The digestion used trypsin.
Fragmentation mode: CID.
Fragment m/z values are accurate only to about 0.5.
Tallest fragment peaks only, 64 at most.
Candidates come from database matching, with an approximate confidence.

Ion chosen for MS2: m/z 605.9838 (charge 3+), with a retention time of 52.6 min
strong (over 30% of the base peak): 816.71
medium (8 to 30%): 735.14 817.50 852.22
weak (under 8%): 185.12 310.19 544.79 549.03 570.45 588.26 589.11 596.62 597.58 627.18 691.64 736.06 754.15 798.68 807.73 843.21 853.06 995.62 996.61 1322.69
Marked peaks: 310.19 (y2 +YK), 691.64 (y12^2+), 735.14 (y13^2+ +S), 816.71 (y14^2+ +Y), 544.79 (y14^3+), 852.22 (y15^2+ +A), 185.12 (b2 +IA), 754.15 (b14^2+)
Top hit: IAYSEIITVGTDKDYK
Assignment confidence: 90%
Modifications: none
Calculated monoisotopic mass: 1814.9302 Da
Precursor error: -0.3 ppm
Backbone bonds with an ion: 5 of 15